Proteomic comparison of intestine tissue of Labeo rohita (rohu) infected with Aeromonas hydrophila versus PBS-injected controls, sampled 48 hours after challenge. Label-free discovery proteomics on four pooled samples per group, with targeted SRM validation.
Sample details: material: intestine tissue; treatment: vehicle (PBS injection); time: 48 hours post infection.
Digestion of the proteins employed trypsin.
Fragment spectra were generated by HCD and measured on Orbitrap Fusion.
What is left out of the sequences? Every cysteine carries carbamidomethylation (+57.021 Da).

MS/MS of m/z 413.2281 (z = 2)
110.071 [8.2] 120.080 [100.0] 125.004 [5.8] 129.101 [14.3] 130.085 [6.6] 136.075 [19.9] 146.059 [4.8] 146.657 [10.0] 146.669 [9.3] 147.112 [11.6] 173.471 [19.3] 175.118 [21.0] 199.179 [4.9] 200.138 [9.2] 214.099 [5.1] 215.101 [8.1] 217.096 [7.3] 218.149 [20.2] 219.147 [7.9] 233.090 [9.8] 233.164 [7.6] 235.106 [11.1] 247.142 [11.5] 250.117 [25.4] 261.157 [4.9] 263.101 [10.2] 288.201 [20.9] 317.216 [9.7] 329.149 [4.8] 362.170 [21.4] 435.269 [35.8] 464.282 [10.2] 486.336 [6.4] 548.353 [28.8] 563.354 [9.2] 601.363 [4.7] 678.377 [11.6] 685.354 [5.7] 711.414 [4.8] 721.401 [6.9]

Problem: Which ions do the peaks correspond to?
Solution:
147.112,y1+
218.149,y2+
317.216,y3+
464.282,y4+
563.354,y5+
678.377,y6+
263.101,b2+
362.170,b3+
129.101,y1-H2O+
130.085,y1-NH3+
200.138,y2-H2O+
235.106,a2+
120.080,Imm-F

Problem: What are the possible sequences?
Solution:
* FDVFVAK - 0.99

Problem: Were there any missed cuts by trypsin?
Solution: No missed sites.

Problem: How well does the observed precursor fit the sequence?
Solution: Calculation gives m/z 413.2289, hence an error of -1.9 ppm.

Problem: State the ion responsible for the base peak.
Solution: Ion: Imm-F. m/z: 120.080. Corresponds to the immonium ion of phenylalanine.

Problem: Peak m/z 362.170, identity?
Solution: That peak, m/z 362.170, is b3+: the first 3 residues (FDV), charge 1+.